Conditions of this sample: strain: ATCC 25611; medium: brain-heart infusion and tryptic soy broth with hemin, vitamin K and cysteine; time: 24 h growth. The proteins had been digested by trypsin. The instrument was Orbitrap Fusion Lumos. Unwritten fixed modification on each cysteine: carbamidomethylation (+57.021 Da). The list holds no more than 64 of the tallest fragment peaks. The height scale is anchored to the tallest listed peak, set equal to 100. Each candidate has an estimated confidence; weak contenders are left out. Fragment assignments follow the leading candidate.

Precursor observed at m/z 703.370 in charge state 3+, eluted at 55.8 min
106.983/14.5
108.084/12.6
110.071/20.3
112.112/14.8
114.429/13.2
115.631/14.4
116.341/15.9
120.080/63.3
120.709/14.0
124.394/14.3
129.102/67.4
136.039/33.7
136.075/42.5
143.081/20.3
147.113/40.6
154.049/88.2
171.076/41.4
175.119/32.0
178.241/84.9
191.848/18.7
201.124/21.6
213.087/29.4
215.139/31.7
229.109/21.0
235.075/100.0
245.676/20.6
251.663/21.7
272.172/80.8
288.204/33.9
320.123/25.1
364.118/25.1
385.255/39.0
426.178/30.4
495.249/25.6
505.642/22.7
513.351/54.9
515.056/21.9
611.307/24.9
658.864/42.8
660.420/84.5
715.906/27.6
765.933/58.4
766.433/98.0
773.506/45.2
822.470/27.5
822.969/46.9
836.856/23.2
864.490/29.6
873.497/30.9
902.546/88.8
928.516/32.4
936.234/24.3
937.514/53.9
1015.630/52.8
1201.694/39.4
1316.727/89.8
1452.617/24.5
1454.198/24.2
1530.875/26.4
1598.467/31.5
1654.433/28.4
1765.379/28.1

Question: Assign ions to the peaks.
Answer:
175.119	y1
272.172	y2
385.255	y3
513.351	y4
660.420	y5
773.506	y6
902.546	y7
1015.630	y8
1201.694	y10
1316.727	y11
658.864	y11++
765.933	y13++
822.470	y14++
937.514	y16++
235.075	b2
364.118	b3
864.490	y15-NH3++
928.516	y16-H2O++
171.076	b2-CH4SO
215.139	TL internal
120.080	imm. F
766.433	y13++ M+1
822.969	y14++ M+1

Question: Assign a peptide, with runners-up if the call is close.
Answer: SM[Oxidation]ETLTLDDALELFKLPR (99%)

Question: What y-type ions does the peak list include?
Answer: y1, y2, y3, y4, y5, y6, y7, y8, y10, y11, y13, y14 and y16.